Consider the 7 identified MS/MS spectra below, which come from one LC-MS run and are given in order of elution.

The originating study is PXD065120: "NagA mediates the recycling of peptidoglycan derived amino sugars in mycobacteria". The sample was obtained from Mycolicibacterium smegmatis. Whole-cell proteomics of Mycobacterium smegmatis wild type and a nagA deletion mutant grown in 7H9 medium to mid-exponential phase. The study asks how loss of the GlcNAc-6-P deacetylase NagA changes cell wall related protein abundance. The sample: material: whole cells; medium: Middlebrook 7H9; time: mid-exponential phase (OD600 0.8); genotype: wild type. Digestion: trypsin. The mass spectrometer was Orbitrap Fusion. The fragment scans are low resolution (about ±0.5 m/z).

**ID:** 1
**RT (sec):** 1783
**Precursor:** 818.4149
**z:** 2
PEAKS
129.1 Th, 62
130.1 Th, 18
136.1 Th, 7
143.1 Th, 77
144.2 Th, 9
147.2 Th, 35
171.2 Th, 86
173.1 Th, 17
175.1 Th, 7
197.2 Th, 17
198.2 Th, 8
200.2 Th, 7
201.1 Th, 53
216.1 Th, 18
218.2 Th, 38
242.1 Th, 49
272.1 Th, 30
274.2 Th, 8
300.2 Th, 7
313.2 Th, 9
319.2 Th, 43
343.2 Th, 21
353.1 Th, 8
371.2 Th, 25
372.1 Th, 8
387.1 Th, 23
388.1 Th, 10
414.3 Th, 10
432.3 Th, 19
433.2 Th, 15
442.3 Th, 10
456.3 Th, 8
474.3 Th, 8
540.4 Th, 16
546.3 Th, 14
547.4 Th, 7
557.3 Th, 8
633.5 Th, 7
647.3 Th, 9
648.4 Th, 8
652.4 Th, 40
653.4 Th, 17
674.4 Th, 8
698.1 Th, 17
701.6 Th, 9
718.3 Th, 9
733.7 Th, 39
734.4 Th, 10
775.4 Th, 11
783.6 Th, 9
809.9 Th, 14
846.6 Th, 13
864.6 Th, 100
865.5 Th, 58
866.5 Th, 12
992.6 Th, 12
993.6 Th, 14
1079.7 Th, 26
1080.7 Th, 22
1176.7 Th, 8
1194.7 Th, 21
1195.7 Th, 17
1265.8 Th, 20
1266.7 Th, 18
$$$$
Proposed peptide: AVAEADSKPDGYLTAK (secure)
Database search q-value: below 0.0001
From protein: Methylmalonyl-CoA mutase small subunit (mutA, A0QX35)
Residues: 592-607
Explained peaks:
ion	m/z
y1	147.2
y2	218.2
y3	319.2
y4	432.3
y6	652.4
y8	864.6
y9	992.6
y10	1079.7
y10(2+)	540.4
y11	1194.7
y12	1265.8
y12(2+)	633.5
y13(2+)	698.1
y14(2+)	733.7
b2	171.2
b3	242.1
b4	371.2
b5	442.3
b6	557.3
y1-H2O	129.1
y2-H2O	200.2
y8-H2O	846.6
y11-H2O	1176.7
b4-H2O	353.1
a2	143.1
a4	343.2
a5 or y4-H2O	414.3
imm(Y)	136.1
b4 13C	372.1
y6 13C	653.4
y8 13C	865.5
y10 13C	1080.7
y11 13C	1195.7
y12 13C	1266.7

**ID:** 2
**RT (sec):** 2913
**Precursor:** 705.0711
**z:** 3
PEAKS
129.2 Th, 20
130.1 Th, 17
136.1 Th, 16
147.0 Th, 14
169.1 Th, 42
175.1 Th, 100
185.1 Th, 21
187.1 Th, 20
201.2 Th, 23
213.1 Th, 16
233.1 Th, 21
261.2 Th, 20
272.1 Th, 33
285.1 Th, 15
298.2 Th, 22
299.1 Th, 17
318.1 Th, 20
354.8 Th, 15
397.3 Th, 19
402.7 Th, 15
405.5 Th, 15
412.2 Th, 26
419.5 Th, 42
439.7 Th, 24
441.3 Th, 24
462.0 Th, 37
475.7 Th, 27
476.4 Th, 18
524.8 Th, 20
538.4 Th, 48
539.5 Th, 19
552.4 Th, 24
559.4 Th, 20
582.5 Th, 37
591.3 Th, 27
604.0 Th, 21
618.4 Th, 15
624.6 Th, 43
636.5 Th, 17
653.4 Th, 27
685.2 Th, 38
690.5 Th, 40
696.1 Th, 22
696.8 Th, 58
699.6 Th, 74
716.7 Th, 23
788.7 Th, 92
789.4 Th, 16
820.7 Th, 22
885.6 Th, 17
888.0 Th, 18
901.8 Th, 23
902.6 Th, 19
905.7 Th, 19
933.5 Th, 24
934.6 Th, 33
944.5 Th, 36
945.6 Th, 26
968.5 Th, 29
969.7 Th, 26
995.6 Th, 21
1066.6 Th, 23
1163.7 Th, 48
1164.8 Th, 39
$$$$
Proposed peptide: VRRPGGLTLPAENVDLLHR (secure)
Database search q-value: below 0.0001
From protein: Alpha-methylacyl-CoA racemase (far, I7G8P8)
Residues: 38-56
Explained peaks:
ion	m/z
y1	175.1
y3(2+)	213.1
y4	538.4
y5	653.4
y8	995.6
y9	1066.6
y10	1163.7
y10(2+)	582.5
b3	412.2
b8(2+)	419.5
b12(2+)	624.6
b15(2+)	788.7
b17(2+)	901.8
y5-NH3	636.5
b10(2+) or y9-H2O(2+)	524.8
y4 13C	539.5
y10 13C	1164.8

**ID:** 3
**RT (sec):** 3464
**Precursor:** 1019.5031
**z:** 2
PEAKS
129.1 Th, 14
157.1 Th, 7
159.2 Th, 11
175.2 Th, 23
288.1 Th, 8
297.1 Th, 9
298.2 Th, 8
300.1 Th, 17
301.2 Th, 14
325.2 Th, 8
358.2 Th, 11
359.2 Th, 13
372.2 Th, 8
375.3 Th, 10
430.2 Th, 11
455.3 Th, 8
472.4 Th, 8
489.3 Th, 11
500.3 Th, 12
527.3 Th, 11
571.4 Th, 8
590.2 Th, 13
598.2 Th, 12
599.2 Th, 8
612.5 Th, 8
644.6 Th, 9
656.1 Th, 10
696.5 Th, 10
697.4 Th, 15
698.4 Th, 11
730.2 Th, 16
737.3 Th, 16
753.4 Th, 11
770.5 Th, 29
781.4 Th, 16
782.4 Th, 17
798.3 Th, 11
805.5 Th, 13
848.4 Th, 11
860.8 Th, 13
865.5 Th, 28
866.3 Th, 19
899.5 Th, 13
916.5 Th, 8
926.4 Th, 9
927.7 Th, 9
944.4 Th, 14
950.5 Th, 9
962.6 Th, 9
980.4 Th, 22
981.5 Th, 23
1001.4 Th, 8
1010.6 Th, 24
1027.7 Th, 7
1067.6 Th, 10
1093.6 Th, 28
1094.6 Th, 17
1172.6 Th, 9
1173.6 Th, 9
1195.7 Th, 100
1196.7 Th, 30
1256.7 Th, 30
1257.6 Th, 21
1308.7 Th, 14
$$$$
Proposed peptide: DDQANWLPAQEPEQLRK (probable)
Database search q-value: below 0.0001
From protein: Oxidoreductase YdbC (MSMEG_2475, A0QV76)
Residues: 90-106
Explained peaks:
ion	m/z
y6	770.5
y7	899.5
y8	1027.7
y10	1195.7
y11	1308.7
b3	359.2
b4	430.2
b6	730.2
y1-H2O	129.1
y6-NH3	753.4
b5-NH3 or y4-NH3	527.3
imm(W)	159.2
y10 13C	1196.7

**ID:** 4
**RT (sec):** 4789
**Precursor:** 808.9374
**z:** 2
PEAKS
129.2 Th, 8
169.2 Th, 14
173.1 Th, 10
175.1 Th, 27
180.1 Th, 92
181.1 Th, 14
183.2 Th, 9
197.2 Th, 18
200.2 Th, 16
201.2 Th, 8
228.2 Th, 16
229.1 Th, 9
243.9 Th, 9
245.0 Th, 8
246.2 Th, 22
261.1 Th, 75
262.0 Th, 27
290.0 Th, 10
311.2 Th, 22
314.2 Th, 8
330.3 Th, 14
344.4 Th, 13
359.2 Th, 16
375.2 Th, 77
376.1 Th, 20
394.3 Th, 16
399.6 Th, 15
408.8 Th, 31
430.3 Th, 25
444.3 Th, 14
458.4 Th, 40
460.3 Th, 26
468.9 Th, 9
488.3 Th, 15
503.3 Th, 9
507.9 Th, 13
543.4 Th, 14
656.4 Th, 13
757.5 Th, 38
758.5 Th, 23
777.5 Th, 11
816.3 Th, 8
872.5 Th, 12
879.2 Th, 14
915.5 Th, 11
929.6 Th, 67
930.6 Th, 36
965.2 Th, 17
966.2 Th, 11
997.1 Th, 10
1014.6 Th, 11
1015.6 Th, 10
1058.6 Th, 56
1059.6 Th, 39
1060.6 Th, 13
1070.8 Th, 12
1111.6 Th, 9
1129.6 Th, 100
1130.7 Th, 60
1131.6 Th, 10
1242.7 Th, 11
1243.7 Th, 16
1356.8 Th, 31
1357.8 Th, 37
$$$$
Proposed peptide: LM[+15.9949]NLAEGDTLIAIAR (secure)
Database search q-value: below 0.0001
From protein: DNA gyrase subunit A (gyrA, P48354)
Residues: 804-818
Explained peaks:
ion	m/z
y1	175.1
y2	246.2
y3	359.2
y4	430.3
y5	543.4
y6	656.4
y7	757.5
y8	872.5
y9	929.6
y10	1058.6
y11	1129.6
y12	1242.7
y13	1356.8
b2	261.1
b3	375.2
b4	488.3
y2-H2O	228.2
y11-H2O	1111.6
a4	460.3
b3 13C	376.1
y7 13C	758.5
y9 13C	930.6
y10 13C	1059.6
y11 13C	1130.7

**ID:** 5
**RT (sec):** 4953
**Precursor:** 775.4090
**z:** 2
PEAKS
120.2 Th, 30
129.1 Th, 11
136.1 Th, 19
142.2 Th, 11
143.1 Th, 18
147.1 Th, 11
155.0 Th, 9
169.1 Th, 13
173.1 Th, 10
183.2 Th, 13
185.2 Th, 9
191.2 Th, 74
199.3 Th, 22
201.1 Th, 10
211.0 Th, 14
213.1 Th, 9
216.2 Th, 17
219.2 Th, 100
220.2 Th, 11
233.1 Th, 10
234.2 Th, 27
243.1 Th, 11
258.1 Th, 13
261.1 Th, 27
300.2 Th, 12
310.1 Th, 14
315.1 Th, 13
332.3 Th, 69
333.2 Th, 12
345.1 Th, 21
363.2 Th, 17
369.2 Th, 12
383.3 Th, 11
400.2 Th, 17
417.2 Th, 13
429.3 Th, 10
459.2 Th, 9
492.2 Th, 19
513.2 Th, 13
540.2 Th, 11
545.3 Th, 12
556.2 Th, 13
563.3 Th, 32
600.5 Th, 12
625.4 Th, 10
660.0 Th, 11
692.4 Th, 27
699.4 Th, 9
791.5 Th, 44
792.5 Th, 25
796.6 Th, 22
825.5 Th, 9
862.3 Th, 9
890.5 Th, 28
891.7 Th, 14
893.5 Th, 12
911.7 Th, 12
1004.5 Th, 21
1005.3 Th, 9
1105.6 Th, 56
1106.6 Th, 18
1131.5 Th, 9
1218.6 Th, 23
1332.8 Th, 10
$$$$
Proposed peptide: AFLLTNVVEAEESK (secure)
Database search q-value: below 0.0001
From protein: Bifunctional protein FolD (folD, A0QSY5)
Residues: 268-281
Explained peaks:
ion	m/z
y1	147.1
y2	234.2
y3	363.2
y4	492.2
y5	563.3
y6	692.4
y7	791.5
y8	890.5
y9	1004.5
y10	1105.6
y11	1218.6
b2	219.2
b3	332.3
y1-H2O	129.1
y2-H2O	216.2
y5-H2O	545.3
b2-H2O	201.1
a2	191.2
imm(F)	120.2
y7 13C	792.5
y9 13C	1005.3
y10 13C	1106.6

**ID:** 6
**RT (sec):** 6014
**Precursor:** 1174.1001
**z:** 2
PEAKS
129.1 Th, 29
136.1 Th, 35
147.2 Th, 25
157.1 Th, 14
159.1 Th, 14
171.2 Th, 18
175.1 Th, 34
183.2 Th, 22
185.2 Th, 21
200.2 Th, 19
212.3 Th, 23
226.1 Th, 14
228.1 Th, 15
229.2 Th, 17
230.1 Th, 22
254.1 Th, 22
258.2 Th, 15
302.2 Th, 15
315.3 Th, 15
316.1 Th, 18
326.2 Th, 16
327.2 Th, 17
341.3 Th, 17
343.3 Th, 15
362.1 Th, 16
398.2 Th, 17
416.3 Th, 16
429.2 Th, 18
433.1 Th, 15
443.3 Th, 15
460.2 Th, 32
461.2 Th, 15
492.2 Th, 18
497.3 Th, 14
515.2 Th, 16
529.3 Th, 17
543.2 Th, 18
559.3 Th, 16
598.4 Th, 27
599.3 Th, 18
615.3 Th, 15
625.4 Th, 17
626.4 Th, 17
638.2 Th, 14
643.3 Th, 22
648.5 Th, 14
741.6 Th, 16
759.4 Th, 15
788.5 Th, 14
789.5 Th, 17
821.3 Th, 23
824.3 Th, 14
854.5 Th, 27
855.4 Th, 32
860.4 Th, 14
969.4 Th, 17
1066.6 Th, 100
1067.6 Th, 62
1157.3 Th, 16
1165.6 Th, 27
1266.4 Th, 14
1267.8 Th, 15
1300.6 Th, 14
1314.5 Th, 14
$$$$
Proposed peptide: ISAYGVFDVETVPDAANPNVLR (probable)
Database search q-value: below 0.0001
From protein: UTP--glucose-1-phosphate uridylyltransferase (galU, I7G7R7)
Residues: 177-198
Explained peaks:
ion	m/z
y1	175.1
y5	598.4
y8	854.5
y9	969.4
y10	1066.6
y11	1165.6
b5	492.2
y1-H2O	157.1
b2-H2O	183.2
b3-H2O	254.1
imm(Y)	136.1
y10 13C	1067.6

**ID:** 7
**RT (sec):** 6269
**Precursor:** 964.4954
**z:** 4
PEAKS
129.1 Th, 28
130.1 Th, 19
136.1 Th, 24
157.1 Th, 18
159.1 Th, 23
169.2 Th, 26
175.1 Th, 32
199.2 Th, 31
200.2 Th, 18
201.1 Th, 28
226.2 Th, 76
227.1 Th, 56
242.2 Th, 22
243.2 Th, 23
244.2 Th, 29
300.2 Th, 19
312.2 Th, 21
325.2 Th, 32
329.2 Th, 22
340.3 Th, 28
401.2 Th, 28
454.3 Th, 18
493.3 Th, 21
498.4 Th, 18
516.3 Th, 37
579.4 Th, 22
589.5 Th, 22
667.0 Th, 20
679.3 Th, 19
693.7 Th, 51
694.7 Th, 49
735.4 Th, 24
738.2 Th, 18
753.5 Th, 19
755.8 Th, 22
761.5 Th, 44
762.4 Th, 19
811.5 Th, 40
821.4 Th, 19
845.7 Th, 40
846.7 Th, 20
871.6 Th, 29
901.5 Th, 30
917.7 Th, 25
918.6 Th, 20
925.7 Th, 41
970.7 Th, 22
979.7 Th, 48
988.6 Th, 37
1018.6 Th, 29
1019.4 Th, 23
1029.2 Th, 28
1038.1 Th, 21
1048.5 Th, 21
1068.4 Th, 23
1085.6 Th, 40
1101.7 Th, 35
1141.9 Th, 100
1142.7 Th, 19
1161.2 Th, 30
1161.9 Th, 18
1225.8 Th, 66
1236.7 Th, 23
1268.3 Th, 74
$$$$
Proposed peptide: STVGFNFLAEPELPAPQVSEAQAEQILATHYGLQAK (probable)
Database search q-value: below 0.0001
From protein: Aminotransferase class-III (MSMEG_5211, A0R2R8)
Residues: 6-41
Explained peaks:
ion	m/z
y5	516.3
y6	679.3
y6(2+)	340.3
y8	917.7
y9	988.6
y10	1101.7
y16(2+)	871.6
y18(2+)	979.7
y19(2+)	1029.2
y21(2+)	1141.9
y21(3+)	761.5
y23(2+)	1225.8
b7	753.5
y1-H2O	129.1
y2-NH3	201.1
y3-NH3	329.2
y5-H2O	498.4
b7-H2O	735.4
b10-H2O or b20-H2O(2+)	1048.5
imm(Y)	136.1